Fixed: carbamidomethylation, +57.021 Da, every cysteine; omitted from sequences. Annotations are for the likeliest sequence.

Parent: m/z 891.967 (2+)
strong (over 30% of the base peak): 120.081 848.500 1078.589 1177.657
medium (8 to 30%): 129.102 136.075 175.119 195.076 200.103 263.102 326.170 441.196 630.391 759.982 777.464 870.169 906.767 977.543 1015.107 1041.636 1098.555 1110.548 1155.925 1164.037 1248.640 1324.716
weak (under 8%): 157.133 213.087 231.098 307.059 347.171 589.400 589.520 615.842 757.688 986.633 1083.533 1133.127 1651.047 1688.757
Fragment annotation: y1 +R at 175.119, y5 at 630.391, y6 +F at 777.464, y7 +A at 848.500, y8 +E at 977.543, y9 +T at 1078.589, y10 +V at 1177.657, y11 +F at 1324.716, b2 +ET at 231.098, b2-18 at 213.087, b3-18 at 326.170, b4-18 at 441.196, DF internal at 263.102, imm(F) at 120.081
Top hit: ETLDFVTEAFTQLIR
Reliability: 99%
Share of listed intensity explained: 54%
Backbone bonds with an ion: 9 of 14
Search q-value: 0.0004
Observed mass: 1781.919 Da
Residues the ladder does not order: E1-T2, L3-D4, T11-I14

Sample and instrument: Digestion of the proteins employed trypsin. Acquisition instrument: Orbitrap Fusion.